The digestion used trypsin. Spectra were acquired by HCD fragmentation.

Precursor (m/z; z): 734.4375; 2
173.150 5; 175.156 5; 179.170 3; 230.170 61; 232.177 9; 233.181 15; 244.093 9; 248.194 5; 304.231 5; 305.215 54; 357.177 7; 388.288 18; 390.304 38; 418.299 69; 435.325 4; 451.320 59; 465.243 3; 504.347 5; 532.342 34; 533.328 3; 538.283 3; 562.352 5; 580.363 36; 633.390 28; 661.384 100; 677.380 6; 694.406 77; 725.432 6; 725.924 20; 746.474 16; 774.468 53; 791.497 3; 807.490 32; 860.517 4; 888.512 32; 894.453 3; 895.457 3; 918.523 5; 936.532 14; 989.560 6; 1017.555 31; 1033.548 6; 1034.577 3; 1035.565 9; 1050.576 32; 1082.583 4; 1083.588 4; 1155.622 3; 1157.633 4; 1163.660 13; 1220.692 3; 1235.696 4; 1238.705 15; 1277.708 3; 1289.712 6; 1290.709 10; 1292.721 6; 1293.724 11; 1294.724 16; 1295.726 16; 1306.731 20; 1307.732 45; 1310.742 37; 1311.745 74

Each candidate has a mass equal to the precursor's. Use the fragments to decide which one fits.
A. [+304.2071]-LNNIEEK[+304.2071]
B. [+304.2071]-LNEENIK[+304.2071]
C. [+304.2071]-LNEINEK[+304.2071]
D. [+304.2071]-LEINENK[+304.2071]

C, sequence [+304.2071]-LNEINEK[+304.2071].

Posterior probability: 99%
Ions assigned: 244.093 -> NE internal, 305.215 -> whole tag, 357.177 -> NEI internal, 390.304 -> a1, 418.299 -> b1, 451.320 -> y1, 504.347 -> a2, 532.342 -> b2, 562.352 -> y2-18, 580.363 -> y2, 633.390 -> a3, 661.384 -> b3, 677.380 -> y3-17, 694.406 -> y3, 725.432 -> parent-18^2, 725.924 -> parent-17^2, 746.474 -> a4, 774.468 -> b4, 807.490 -> y4, 860.517 -> a5, 888.512 -> b5, 918.523 -> y5-18, 936.532 -> y5, 989.560 -> a6, 1017.555 -> b6, 1033.548 -> y6-17, 1050.576 -> y6